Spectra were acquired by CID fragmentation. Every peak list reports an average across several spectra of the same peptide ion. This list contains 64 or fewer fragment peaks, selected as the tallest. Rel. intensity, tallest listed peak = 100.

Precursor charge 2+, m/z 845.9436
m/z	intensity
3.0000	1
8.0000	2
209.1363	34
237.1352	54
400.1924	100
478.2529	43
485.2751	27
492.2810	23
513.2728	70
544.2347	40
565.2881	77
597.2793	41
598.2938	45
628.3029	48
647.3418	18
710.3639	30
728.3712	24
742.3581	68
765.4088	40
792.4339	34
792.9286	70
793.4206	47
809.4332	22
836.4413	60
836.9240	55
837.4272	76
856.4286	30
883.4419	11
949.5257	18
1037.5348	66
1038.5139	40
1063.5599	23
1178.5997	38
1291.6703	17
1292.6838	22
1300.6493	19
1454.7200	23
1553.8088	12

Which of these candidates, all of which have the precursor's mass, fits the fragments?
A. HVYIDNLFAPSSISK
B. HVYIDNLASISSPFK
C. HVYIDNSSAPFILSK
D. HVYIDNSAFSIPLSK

Candidate B. Matches (b and y ions) = 12 for A, 16 for B, 11 for C and 11 for D.

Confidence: secure
Peak assignments:
a2: 209.1363
b2: 237.1352
b3: 400.1924
y4: 478.2529
a4: 485.2751
b4: 513.2728
y5: 565.2881
b11-18(2+): 598.2938
b5: 628.3029
b6: 742.3581
y7: 765.4088
y8: 836.4413
precursor-18(2+): 836.9240
precursor-17(2+): 837.4272
y9: 949.5257
y10: 1063.5599
y11: 1178.5997
y12: 1291.6703
y12 M+1: 1292.6838
b12: 1300.6493
y13: 1454.7200
y14: 1553.8088